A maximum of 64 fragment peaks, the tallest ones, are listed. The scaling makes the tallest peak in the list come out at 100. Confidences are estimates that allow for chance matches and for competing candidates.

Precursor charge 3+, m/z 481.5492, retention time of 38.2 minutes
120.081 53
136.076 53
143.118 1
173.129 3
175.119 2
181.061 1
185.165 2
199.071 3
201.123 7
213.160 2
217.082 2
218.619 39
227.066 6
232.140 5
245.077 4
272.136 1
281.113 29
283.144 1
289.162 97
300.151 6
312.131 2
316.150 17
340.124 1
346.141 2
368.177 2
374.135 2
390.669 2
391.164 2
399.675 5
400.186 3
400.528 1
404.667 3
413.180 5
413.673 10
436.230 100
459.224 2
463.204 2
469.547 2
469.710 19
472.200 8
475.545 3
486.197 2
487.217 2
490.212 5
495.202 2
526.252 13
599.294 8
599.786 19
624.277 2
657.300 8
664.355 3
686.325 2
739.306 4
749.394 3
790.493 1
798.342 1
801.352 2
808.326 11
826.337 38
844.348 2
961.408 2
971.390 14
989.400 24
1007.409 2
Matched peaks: y1 at 175.119; y2 at 232.140; y3 at 289.162; y4 at 436.230; y4²⁺ at 218.619; y5 at 599.294; y5²⁺ at 300.151; y6 at 686.325; y7 at 801.352; y8²⁺ at 469.710; y9²⁺ at 526.252; y10²⁺ at 599.786; y11²⁺ at 657.300; b2 at 245.077; b7 at 844.348; b8 at 1007.409; y3-NH3 at 272.136; b2-H2O at 227.066; b3-H2O at 374.135; b4-H2O at 487.217; b5-H2O at 624.277; b6-H2O at 739.306; b7-H2O at 826.337; b7-H2O²⁺ at 413.673; b8-H2O at 989.400; b8-H2O²⁺ at 495.202; a2 at 217.082; precursor-H2O³⁺ at 475.545; int HDS at 340.124; Imm-F at 120.081; Imm-Y at 136.076
Top hit: EDFLHDSYFGGR 99%
Modified residues: none
Molecular formula: C65H87N17O21
Precursor error: -0.3 ppm
Share of listed intensity explained: 78%
Bond coverage: 11 of 11
Observed mass: 1441.626 Da
Order not fixed by the main ion series: none

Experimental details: Conditions of this sample: run type: standard. For these spectra the fragmentation method was HCD. Sample: chemically synthesised peptides.